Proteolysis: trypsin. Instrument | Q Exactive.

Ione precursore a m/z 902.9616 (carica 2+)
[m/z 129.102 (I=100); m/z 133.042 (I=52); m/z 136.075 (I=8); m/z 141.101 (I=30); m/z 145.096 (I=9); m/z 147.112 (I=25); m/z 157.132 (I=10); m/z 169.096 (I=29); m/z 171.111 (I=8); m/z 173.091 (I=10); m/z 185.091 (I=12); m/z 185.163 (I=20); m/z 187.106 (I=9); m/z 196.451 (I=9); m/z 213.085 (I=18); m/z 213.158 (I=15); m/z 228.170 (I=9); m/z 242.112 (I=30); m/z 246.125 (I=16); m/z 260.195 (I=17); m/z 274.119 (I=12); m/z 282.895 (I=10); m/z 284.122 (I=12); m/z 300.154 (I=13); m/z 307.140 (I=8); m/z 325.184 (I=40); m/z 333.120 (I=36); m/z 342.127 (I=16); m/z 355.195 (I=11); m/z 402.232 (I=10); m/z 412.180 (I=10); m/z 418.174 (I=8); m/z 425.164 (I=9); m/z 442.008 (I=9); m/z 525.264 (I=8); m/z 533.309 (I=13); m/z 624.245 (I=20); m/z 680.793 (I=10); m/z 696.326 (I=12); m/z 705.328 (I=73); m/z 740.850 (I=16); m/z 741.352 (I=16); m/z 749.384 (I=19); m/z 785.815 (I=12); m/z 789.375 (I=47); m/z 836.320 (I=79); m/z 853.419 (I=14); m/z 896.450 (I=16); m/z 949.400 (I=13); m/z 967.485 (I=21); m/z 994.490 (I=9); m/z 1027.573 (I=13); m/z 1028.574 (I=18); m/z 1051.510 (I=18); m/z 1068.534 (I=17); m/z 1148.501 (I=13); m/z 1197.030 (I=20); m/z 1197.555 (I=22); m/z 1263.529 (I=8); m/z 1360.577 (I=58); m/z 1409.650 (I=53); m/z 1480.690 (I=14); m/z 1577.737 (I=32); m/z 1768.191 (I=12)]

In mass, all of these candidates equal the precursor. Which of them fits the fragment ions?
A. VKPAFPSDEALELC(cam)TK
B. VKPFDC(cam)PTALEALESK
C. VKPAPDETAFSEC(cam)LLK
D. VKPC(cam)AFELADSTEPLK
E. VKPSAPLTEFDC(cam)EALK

C - VKPAPDETAFSEC(cam)LLK. How many b and y ions match? 9 for A, 7 for B, 15 for C, 8 for D and 8 for E.

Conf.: 0.99
Labelled peaks:
129.102	y1-H2O
705.328	y12^2
1409.650	y12
133.042	C(cam) immonium
789.375	y14^2
1577.737	y14
147.112	y1
967.485	y8
749.384	y6
1051.510	y9-NH3
1068.534	y9
260.195	y2
741.352	y13^2+i
342.127	internal-PDE
896.450	y7
740.850	y13^2
853.419	y15^2
1480.690	y13
533.309	y4
696.326	y12-H2O^2
284.122	internal-APD
228.170	b2
Likely interfering peptide: TAC(cam)LPDAQLPDGMEC(cam)K (2+), giving b2 173.091, y2 307.140, b3 333.120, y5 624.245, y7 836.320, y8 949.400, y10 1148.501, y11 1263.529, y12 1360.577